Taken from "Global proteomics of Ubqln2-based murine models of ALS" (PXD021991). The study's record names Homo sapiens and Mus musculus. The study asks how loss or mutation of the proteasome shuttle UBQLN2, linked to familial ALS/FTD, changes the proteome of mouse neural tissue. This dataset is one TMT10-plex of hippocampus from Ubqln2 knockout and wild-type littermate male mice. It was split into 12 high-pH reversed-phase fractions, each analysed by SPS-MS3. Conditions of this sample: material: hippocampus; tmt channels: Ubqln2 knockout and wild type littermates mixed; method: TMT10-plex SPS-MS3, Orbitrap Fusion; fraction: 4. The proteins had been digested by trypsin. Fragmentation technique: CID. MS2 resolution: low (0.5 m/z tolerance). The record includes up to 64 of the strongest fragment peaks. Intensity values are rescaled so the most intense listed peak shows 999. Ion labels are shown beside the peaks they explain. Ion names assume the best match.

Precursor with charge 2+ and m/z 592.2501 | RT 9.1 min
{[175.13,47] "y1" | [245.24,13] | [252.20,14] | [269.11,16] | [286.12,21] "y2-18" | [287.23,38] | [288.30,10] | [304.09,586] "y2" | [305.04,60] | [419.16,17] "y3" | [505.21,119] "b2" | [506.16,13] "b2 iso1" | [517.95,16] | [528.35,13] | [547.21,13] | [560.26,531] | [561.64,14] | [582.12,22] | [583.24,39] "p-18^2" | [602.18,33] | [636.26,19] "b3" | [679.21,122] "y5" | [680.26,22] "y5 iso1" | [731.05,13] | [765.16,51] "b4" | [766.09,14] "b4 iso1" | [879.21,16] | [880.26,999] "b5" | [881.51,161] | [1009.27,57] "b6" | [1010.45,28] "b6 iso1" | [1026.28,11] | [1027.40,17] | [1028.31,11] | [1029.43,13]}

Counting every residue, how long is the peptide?
It has 7 residues.

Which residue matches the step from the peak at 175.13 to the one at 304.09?
The spacing comes out at 128.96. That corresponds to glutamate (E), residue mass 129.04.

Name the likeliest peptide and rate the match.
[TMT6plex]-C[Carbamidomethyl]DMEDER
Posterior probability: 0.99
Alternative assignments: nothing close

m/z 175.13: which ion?
Identity of m/z 175.13: y1 - the last residue (R), charge 1+.

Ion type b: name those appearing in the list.
b2, b3, b4, b5 and b6.